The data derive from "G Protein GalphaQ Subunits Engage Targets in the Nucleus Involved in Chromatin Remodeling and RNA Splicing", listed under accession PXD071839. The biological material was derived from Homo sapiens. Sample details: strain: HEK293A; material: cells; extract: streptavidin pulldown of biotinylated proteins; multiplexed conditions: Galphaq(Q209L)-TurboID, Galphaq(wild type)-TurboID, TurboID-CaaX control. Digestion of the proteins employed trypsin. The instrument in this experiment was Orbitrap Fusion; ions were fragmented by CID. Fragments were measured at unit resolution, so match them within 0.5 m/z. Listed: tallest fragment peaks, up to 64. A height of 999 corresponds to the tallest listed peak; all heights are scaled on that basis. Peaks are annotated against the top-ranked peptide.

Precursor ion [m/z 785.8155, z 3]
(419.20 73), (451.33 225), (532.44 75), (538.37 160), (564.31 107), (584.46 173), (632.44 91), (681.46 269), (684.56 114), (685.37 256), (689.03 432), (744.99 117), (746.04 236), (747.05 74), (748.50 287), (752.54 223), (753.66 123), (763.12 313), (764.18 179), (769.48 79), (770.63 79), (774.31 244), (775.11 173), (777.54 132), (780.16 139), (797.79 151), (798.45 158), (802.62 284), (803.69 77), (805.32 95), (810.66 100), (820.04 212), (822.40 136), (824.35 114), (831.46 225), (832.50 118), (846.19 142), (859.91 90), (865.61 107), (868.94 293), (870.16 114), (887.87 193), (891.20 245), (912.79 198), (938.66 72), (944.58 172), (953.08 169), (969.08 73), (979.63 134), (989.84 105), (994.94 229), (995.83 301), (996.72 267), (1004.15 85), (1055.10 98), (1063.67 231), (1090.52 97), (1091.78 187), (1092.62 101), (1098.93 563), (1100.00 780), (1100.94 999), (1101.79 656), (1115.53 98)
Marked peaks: 451.33 y1 +K(+304.21), 564.31 y2 +L, 752.54 y4 +ST, 865.61 y5 +L, 979.63 y6 +N, 763.12 y8^2 +K(+304.21)I, 912.79 y11^2 +SPD, 969.08 y12^2 +L, 419.20 b1 +(+304.21)-N, 532.44 b2 +L, 831.46 b5 +SPD, 632.44 b6^2 +K(+304.21), 689.03 b7^2 +I, 746.04 b8^2 +N, 802.62 b9^2 +L, 846.19 b10^2 +S, 953.08 b12^2 +TL, 780.16 prec-H2O^3, 753.66 y4 isotope, 832.50 b5 isotope
Best match: (+304.21)-NLSPDK(+304.21)INLSTLK(+304.21)
Estimated confidence: high, 99%
Modified residues: a TMTpro tag on the N-terminus, a TMTpro tag on K6 and a TMTpro tag on K13
Calculated monoisotopic mass: 2354.4355 Da
Precursor mass error: -4.6 ppm
Bonds covered: 10 of 12
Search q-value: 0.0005
Precursor neutral mass: 2354.425 Da
Residues the ladder does not order: S3-D5